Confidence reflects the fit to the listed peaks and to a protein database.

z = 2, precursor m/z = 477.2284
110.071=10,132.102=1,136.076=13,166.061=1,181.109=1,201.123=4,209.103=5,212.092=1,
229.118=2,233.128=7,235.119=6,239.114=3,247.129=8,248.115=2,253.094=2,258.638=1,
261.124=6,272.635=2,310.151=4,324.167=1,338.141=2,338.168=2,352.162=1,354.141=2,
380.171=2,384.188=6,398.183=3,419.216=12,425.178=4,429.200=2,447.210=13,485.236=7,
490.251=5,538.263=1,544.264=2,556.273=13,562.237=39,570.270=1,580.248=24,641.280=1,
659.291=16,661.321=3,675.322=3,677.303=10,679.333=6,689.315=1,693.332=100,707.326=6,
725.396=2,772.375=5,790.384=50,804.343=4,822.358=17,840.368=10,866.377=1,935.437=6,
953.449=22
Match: YPHATHDL
Reliability: confident
Elemental formula: C43H60N12O13
Explained intensity: 73%
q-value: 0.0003
Source protein: Poly(rC)-binding protein 1 (PCBP1, Q15365)
Residues: 207-214
Protein's organism: Homo sapiens
Order not shown by the fragments: none
Identified fragments:
132.102: y1 +L
247.129: y2 +D
384.188: y3 +H
485.236: y4 +T
556.273: y5 +A
693.332: y6 +H
790.384: y7 +P
261.124: b2 +YP
398.183: b3 +H
570.270: b5 +AT
707.326: b6 +H
822.358: b7 +D
229.118: y2-H2O
538.263: y5-H2O
675.322: y6-H2O
338.168: y6-H2O++
772.375: y7-H2O
380.171: b3-H2O
689.315: b6-H2O
804.343: b7-H2O
233.128: a2
679.333: a6
953.449: p
181.109: int HA-CO
209.103: int HA
235.119: int PH
239.114: int TH
253.094: int HD
310.151: int HAT
354.141: int THD
425.178: int ATHD
447.210: int HATH
544.264: int PHATH
659.291: int PHATHD
110.071: H immonium
136.076: Y immonium

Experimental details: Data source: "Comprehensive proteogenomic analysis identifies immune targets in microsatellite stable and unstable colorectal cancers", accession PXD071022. Sample species: Homo sapiens. Sample details: material: primary tumor tissue (rectum); clinical group: rectum adenocarcinoma; extract: HLA class I peptides (W6/32 immunoprecipitation). There was no protease digestion in this experiment. The instrument in this experiment was Orbitrap Ascend.